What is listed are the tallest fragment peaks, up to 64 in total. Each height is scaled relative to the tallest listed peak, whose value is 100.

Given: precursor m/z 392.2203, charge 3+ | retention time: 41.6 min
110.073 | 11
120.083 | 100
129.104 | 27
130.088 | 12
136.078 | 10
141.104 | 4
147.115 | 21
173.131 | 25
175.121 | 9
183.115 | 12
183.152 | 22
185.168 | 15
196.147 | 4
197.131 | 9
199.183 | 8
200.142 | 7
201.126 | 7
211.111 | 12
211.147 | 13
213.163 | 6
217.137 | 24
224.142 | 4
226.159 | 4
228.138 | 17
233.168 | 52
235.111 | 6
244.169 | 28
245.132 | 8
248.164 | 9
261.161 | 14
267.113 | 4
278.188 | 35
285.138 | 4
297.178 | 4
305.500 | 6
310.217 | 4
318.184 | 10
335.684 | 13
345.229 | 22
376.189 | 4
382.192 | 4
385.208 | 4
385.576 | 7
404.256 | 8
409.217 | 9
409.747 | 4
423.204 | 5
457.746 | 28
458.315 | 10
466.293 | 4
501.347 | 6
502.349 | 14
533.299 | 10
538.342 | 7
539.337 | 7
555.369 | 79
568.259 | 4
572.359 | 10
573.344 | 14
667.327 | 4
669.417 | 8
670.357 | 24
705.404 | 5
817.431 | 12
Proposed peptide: FLPFHEGVTK
Assignment confidence: secure, 99%
Modified residues: none
Monoisotopic mass: 1173.6182 Da
Intensity explained: 42%
Bond coverage: 7 of 9
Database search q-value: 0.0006
Neutral mass: 1173.639 Da
Fragment annotation:
  147.115 y(1)
  248.164 y(2)
  404.256 y(4)
  533.299 y(5)
  670.357 y(6)
  335.684 y(6)²⁺
  817.431 y(7)
  409.217 y(7)²⁺
  457.746 y(8)²⁺
  305.500 y(8)³⁺
  261.161 b(2)
  129.104 y(1)-H2O
  130.088 y(1)-NH3
  233.168 a(2)
  382.192 int. PFH
  423.204 int. HEGV
  568.259 int. PFHEG
  667.327 int. PFHEGV
  110.073 Imm-H
  120.083 Imm-F
Probable second peptide in the scan: INPIGLR/2 at m/z 391.75, with y(1) 175.121, b(2) 228.138, y(3) 345.229, y(4) 458.315, y(5) 555.369, y(6) 669.417

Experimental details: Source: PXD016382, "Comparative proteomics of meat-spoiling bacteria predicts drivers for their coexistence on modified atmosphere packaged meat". Proteins were digested with trypsin. Fragmentation by HCD; spectra measured on Q Exactive HF-X.